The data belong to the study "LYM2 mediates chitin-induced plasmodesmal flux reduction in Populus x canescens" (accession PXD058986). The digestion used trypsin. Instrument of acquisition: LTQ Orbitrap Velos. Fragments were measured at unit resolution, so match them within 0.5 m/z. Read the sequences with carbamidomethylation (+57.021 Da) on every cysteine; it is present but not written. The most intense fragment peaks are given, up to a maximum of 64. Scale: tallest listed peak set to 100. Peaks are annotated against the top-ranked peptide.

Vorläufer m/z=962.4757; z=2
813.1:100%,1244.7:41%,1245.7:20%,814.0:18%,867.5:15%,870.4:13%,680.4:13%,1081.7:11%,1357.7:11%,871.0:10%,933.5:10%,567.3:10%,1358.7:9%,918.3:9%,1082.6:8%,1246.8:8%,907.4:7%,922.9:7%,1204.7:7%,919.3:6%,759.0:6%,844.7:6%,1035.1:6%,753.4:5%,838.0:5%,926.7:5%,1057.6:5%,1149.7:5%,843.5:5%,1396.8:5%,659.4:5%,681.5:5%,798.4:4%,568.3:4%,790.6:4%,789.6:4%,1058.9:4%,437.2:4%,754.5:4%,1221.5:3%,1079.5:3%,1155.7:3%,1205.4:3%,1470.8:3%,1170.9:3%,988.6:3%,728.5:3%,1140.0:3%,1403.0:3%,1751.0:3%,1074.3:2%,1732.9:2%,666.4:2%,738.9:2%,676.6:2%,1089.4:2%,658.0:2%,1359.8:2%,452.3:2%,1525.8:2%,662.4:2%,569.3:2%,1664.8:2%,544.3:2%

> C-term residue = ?
Arginine, written R.

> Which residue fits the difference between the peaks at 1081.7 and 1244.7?
Delta = 163.0; match: tyrosine (Y) (residue mass 163.1).

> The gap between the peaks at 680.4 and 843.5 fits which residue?
Observed difference: 163.1. Matching residue: tyrosine (Y). Residue mass: 163.1.

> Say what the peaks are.
666.4 → y5
753.4 → y6
867.5 → y7
1081.7 → y9
1244.7 → y10
1357.7 → y11
813.1 → y14++
870.4 → y15++
567.3 → b6
680.4 → b7
843.5 → b8
1057.6 → b10
918.3 → y16-H2O++
662.4 → b7-H2O
1732.9 → b16-NH3
568.3 → b6 iso1
681.5 → b7 iso1
1082.6 → y9 iso1
1245.7 → y10 iso1
1358.7 → y11 iso1

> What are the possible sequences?
ALDPGLIYDVNSNDYVR
Confidence: very strong
Lower-ranked matches: n/a

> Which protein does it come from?
Uncharacterized protein (POPTR_002G124500v4, A0ACC0TDN7, Populus trichocarpa), residues 615 to 631 (not unique: other genes encoding it, 2).

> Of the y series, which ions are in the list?
y5, y6, y7, y9, y10, y11, y14 and y15.

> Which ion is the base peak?
m/z 813.1 is identified as y14++, representing the last 14 residues (PGLIYDVNSNDYVR), charge 2+.

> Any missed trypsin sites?
Zero missed sites.